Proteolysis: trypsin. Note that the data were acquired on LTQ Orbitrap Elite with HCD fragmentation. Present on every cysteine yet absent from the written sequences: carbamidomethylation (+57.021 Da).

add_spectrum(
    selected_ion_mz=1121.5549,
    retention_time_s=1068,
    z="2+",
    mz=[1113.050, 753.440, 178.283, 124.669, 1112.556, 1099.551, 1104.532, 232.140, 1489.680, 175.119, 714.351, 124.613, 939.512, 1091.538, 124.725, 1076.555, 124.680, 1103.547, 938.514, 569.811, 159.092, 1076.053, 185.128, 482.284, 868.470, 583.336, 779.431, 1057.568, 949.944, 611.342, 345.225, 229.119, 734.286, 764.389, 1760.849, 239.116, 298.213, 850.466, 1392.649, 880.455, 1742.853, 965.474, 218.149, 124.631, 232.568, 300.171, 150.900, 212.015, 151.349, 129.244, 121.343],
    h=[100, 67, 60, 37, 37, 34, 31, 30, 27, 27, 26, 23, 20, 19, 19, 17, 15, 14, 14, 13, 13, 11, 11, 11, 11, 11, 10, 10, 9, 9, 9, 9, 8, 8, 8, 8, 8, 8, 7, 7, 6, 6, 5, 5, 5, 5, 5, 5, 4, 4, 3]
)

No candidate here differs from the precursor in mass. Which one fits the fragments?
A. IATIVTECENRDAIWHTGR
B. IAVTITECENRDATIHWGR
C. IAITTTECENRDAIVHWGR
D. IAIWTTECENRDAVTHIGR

IAIWTTECENRDAVTHIGR, listed as D. Ion matches (b and y): 3 for A, 3 for B, 4 for C and 13 for D.

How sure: confident, 99%
Identified fragments: {"1113.05": "precursor-NH3(2+)", "753.44": "y_7", "1112.56": "precursor-H2O(2+)", "232.14": "y_2", "1489.68": "b_12", "175.12": "y_1", "714.35": "y_12(2+)", "569.81": "y_10(2+)", "159.09": "immonium W", "185.13": "b_2", "482.28": "y_4", "868.47": "y_8", "583.34": "y_5", "345.23": "y_3", "1760.85": "b_15", "239.12": "int TH", "298.21": "b_3", "850.47": "y_8-H2O", "300.17": "int IW"}